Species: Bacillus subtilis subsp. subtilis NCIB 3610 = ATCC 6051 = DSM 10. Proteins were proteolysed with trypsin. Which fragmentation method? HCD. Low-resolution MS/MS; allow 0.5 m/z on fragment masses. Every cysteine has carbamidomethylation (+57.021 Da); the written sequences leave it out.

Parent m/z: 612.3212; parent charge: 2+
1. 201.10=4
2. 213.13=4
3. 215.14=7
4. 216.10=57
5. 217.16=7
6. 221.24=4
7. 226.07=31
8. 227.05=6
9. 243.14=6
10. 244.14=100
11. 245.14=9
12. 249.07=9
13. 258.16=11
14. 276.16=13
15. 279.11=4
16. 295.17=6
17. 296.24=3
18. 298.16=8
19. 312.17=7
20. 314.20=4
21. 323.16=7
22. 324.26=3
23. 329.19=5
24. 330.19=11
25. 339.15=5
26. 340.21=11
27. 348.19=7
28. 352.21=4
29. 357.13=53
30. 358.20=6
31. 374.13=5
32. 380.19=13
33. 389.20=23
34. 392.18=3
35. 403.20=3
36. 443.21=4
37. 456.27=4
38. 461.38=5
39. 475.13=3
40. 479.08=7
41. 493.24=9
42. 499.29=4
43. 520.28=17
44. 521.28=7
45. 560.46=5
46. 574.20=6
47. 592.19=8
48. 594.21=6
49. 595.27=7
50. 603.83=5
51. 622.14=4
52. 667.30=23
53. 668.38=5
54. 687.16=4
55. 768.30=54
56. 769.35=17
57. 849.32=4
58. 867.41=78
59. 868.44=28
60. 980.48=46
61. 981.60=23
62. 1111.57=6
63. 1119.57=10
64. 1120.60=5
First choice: NEIVTFMLEK
Conf.: almost certain
Could also be: nothing close
PTMs: none
Elemental formula: C55H90N12O17S
Share of listed intensity explained: 72%
Cleavages seen: 7 of 9
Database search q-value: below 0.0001
Protein: Kanosamine-6-phosphate phosphatase (ntdB, O07565)
Organism: Bacillus subtilis
Precursor neutral mass: 1222.628 Da
Stretches of unproven order: N1-E2, E9-K10
Fragment annotation:
1. 201.10=4 <n/a>
2. 213.13=4 <n/a>
3. 215.14=7 <n/a>
4. 216.10=57 <a2>
5. 217.16=7 <n/a>
6. 221.24=4 <n/a>
7. 226.07=31 <b2-H2O>
8. 227.05=6 <n/a>
9. 243.14=6 <n/a>
10. 244.14=100 <b2>
11. 245.14=9 <n/a>
12. 249.07=9 <n/a>
13. 258.16=11 <y2-H2O>
14. 276.16=13 <y2>
15. 279.11=4 <n/a>
16. 295.17=6 <n/a>
17. 296.24=3 <n/a>
18. 298.16=8 <n/a>
19. 312.17=7 <n/a>
20. 314.20=4 <n/a>
21. 323.16=7 <n/a>
22. 324.26=3 <n/a>
23. 329.19=5 <a3>
24. 330.19=11 <n/a>
25. 339.15=5 <b3-H2O>
26. 340.21=11 <b3-NH3>
27. 348.19=7 <n/a>
28. 352.21=4 <n/a>
29. 357.13=53 <b3>
30. 358.20=6 <b3 M+1>
31. 374.13=5 <n/a>
32. 380.19=13 <n/a>
33. 389.20=23 <y3>
34. 392.18=3 <n/a>
35. 403.20=3 <n/a>
36. 443.21=4 <n/a>
37. 456.27=4 <b4>
38. 461.38=5 <n/a>
39. 475.13=3 <n/a>
40. 479.08=7 <n/a>
41. 493.24=9 <n/a>
42. 499.29=4 <n/a>
43. 520.28=17 <y4>
44. 521.28=7 <y4 M+1>
45. 560.46=5 <n/a>
46. 574.20=6 <n/a>
47. 592.19=8 <n/a>
48. 594.21=6 <n/a>
49. 595.27=7 <n/a>
50. 603.83=5 <n/a>
51. 622.14=4 <n/a>
52. 667.30=23 <y5>
53. 668.38=5 <y5 M+1>
54. 687.16=4 <n/a>
55. 768.30=54 <y6>
56. 769.35=17 <y6 M+1>
57. 849.32=4 <y7-H2O>
58. 867.41=78 <y7>
59. 868.44=28 <y7 M+1>
60. 980.48=46 <y8>
61. 981.60=23 <y8 M+1>
62. 1111.57=6 <n/a>
63. 1119.57=10 <n/a>
64. 1120.60=5 <n/a>